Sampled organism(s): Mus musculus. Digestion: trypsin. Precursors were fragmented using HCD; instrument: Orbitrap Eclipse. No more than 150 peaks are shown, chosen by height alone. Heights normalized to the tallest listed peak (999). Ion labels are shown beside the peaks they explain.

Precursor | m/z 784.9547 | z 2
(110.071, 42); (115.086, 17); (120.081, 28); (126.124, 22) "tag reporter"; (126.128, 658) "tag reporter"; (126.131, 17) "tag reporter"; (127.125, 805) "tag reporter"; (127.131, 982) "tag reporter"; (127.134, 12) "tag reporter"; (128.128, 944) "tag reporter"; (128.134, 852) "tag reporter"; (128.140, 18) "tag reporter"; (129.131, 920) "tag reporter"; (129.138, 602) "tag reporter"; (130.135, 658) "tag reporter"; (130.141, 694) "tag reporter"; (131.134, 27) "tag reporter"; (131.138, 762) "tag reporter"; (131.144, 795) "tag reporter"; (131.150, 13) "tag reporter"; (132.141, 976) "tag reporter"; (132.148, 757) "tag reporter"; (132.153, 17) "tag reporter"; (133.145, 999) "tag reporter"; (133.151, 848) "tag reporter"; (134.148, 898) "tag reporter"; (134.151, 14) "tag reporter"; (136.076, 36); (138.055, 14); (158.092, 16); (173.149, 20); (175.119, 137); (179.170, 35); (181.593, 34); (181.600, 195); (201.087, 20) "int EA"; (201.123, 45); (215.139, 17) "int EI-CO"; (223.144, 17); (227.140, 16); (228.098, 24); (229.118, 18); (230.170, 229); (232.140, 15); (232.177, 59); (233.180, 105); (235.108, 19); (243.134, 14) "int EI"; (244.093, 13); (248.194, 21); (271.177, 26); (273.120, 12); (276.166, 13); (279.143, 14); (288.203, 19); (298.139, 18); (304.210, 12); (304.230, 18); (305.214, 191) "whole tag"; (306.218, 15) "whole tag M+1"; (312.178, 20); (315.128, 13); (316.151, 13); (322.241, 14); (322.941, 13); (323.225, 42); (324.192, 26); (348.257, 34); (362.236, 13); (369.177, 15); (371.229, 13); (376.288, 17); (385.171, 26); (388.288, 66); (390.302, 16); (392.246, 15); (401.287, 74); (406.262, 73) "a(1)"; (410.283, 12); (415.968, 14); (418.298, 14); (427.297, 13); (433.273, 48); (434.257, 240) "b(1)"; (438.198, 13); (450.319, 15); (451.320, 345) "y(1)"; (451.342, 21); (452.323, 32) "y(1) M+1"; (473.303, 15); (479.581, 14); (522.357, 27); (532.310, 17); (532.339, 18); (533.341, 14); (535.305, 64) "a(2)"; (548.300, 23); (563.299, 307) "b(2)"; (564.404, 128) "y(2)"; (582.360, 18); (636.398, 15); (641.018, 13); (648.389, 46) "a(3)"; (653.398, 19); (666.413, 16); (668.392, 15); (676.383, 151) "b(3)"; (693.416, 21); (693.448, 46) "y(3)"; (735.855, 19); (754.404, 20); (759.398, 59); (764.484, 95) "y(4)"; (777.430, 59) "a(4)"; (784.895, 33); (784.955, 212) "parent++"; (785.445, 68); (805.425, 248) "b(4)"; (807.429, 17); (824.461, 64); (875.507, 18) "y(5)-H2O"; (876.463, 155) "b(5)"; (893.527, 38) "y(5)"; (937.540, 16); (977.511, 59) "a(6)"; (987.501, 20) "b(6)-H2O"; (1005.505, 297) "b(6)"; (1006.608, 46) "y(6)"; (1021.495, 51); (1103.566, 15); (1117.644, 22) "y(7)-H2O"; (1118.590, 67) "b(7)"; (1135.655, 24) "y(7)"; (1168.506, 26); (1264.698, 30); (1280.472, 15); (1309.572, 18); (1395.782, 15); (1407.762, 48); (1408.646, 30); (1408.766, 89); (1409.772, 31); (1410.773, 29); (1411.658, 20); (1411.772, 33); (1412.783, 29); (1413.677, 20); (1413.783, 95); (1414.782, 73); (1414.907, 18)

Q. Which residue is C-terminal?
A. Lysine, written K.

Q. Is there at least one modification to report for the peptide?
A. Modified: yes (a TMTpro tag on the N-terminus and a TMTpro tag on K8).

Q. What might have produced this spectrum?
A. (tmtpro)-EEIEAEIK(tmtpro) [99%]

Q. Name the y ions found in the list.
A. y1, y2, y3, y4, y5, y6 and y7.

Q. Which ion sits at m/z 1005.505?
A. m/z 1005.505: b(6), the first 6 residues (EEIEAE), charge 1+.

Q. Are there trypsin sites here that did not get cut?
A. No missed sites.

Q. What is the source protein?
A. 26S proteasome non-ATPase regulatory subunit 9 (Psmd9, Q9CR00), residues 31 to 38.